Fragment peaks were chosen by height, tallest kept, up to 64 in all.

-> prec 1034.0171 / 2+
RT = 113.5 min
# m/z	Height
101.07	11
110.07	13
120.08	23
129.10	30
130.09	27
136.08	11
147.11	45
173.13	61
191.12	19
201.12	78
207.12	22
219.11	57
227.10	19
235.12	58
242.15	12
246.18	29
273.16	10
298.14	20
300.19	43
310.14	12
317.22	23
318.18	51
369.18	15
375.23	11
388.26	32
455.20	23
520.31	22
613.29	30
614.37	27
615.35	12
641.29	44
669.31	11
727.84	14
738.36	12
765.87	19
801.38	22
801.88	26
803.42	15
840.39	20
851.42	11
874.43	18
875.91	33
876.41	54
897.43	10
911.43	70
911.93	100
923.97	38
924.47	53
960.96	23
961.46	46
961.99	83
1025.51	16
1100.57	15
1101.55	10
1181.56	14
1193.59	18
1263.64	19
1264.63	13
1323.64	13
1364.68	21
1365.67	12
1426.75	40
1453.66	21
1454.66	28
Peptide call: GYPHWPARIDEMPEAAVK
Probability: 99%
Modifications: none | Chemical formula: C94H139N25O26S | Calculated monoisotopic mass: 2066.0044 Da | Bond coverage: 9 of 17 | Measured neutral mass: 2066.020 Da
Labelled peaks:
  147.11 y1 +K
  246.18 y2 +V
  317.22 y3 +A
  388.26 y4 +A
  874.43 y8
  1426.75 y13
  923.97 y16++ +PHW
  455.20 b4
  641.29 b5 +W
  1193.59 b10
  1453.66 b12 +EM
  840.39 b14++ +PE
  875.91 b15++ +A
  911.43 b16++ +A
  960.96 b17++ +V
  129.10 y1-H2O
  130.09 y1-NH3
  300.19 y3-NH3
  613.29 a5
  1025.51 parent-NH3++
  242.15 int(AAV)
  298.14 int(PEA)
  369.18 int(PEAA)
  110.07 immonium H
  136.08 immonium Y
  876.41 b15++ 13C
  911.93 b16++ 13C
  924.47 y16++ 13C
  961.46 b17++ 13C
  1454.66 b12 13C

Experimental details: The sample under study is from Homo sapiens. Sample conditions: method: Q Exactive, LC-MS/MS. Enzyme: trypsin. Fragmentation used: HCD.